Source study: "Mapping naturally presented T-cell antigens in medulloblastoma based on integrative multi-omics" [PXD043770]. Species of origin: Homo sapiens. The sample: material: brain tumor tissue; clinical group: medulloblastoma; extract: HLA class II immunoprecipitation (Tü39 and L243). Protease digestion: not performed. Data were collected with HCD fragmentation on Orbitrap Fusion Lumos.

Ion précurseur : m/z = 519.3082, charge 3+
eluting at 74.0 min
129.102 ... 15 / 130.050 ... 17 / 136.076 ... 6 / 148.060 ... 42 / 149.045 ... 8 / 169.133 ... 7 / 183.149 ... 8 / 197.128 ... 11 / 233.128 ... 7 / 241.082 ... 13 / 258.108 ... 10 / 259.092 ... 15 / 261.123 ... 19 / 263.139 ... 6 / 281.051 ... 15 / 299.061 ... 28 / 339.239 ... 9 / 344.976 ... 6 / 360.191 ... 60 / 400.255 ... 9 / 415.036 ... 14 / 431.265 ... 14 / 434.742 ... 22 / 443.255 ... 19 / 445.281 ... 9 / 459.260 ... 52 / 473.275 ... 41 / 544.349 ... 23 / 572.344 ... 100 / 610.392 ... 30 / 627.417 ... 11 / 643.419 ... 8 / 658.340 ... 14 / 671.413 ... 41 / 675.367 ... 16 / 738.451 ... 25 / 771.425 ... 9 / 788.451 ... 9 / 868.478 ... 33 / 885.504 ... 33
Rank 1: VPYVIVPLKTGLQE [0.99]
PTMs: none | Monoisotopic mass: 1554.9021 Da | Intensity explained: 82% | Backbone bonds with an ion: 8 of 13 | Protein: Complement C3 (C3, P01024) | Observed mass: 1554.903 Da
Peak annotations: 148.060 is y1 +E | 675.367 is y6 | 788.451 is y7 +L | 885.504 is y8 +P | 443.255 is y8++ | 197.128 is b2 +VP | 360.191 is b3 +Y | 459.260 is b4 +V | 572.344 is b5 +I | 671.413 is b6 +V | 130.050 is y1-H2O | 258.108 is y2-H2O | 259.092 is y2-NH3 | 658.340 is y6-NH3 | 771.425 is y7-NH3 | 868.478 is y8-NH3 | 434.742 is y8-NH3++ | 169.133 is a2 | 431.265 is a4 | 544.349 is a5 | 643.419 is a6 | 233.128 is internal PY-CO | 261.123 is internal PY | 263.139 is internal YV | 339.239 is internal PLK | 400.255 is internal LKTG | 473.275 is internal PYVI | 610.392 is internal PLKTGL | 136.076 is imm(Y)